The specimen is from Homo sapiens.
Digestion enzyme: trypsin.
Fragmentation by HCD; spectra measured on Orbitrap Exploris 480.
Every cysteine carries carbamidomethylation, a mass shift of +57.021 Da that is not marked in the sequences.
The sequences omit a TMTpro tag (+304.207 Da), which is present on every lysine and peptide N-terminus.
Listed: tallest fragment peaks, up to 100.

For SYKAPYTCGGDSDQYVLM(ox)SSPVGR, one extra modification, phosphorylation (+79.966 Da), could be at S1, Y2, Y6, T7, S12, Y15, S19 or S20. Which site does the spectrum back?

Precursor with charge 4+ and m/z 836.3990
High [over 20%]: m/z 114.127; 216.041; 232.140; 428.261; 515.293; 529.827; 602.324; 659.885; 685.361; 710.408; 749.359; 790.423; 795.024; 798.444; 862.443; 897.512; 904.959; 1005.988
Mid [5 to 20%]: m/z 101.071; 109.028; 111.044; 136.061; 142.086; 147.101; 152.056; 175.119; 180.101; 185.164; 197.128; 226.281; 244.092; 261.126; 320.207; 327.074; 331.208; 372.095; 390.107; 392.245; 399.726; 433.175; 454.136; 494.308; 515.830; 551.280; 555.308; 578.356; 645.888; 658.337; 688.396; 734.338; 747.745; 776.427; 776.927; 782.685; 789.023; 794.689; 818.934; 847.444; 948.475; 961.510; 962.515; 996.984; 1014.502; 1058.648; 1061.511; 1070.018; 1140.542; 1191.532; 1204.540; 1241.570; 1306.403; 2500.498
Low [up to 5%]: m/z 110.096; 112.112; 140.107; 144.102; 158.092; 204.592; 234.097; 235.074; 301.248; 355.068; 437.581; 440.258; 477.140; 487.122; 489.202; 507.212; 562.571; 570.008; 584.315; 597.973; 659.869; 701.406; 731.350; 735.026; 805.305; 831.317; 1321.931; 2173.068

SYKAPYTCGGDSDQY(ph)VLM(ox)SSPVGR, with Y15 as the site. Placement on Y15 fits b12^2 at 948.475, b13^2 at 1005.988 and b14^2 at 1070.018; placement on S12 does not. y6 at 602.324, y7 at 749.359 and y8 at 862.443: consistent with Y15, not with S19. The modification must be on Y15, not on S20, to fit y6 at 602.324, y7 at 749.359 and y8 at 862.443.

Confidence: 99%
Peak identities: 175.119: y1, 232.140: y2, 331.208: y3, 428.261: y4, 515.293: y5, 602.324: y6, 749.359: y7, 862.443: y8, 961.510: y9, 1204.540: y10, 392.245: b1, 555.308: b2, 494.308: b3^2, 1058.648: b4, 529.827: b4^2, 578.356: b5^2, 659.885: b6^2, 710.408: b7^2, 790.423: b8^2, 818.934: b9^2, 847.444: b10^2, 904.959: b11^2, 948.475: b12^2, 1005.988: b13^2, 1070.018: b14^2, 1191.532: b15^2, 158.092: y1-NH3, 584.315: y6-H2O, 685.361: y7-CH4SO, 731.350: y7-H2O, 798.444: y8-CH4SO, 897.512: y9-CH4SO, 1140.542: y10-CH4SO, 701.406: b7-H2O^2, 996.984: b13-H2O^2, 1061.511: b14-NH3^2, 197.128: int. PV, 235.074: int. M(ox)S, 244.092: int. DQ, 261.126: int. LM(ox), 372.095: int. QY(ph), 390.107: int. CGGD, 487.122: int. DQY(ph), 101.071: imm. Q, 216.041: imm. Y(ph), 962.515: y9 M+1